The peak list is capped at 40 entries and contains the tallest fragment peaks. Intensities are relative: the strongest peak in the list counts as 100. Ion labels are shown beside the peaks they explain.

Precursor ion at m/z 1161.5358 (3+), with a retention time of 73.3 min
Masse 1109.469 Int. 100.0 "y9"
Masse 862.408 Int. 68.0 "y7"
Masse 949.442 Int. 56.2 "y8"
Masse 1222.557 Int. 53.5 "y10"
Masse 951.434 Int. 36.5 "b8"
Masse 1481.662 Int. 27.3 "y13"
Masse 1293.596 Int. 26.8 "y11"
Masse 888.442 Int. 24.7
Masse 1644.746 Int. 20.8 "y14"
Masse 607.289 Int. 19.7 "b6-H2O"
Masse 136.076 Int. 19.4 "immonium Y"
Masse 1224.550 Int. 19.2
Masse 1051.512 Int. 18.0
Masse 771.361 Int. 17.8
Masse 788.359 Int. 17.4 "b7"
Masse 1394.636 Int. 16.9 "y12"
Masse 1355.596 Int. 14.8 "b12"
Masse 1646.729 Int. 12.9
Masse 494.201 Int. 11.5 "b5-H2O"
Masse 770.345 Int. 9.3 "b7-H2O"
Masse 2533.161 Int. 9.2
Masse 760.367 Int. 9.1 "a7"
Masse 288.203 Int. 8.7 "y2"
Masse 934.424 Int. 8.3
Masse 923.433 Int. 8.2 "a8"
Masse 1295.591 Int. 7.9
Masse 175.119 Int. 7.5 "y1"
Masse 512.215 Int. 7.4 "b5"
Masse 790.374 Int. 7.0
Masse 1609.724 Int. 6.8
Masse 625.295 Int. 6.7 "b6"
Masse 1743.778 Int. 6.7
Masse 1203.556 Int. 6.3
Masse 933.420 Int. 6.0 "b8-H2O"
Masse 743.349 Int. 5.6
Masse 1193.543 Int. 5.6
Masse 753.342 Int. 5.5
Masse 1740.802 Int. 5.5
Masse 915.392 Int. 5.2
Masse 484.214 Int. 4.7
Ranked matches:
* SFGGYLYYPGSYPSSLVYSTALC(cam)SPSTC(cam)Q(deam)LR [0.95]
Theoretical neutral mass: 3481.5846 Da; Precursor error: +0.3 ppm; Share of listed intensity explained: 76%; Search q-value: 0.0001; Observed mass: 3481.586 Da

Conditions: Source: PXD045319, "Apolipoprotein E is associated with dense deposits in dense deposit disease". Sample source (organism): Homo sapiens. Conditions of this sample: material: laser-microdissected glomeruli (FFPE kidney biopsy). Peptides were generated by digestion with trypsin.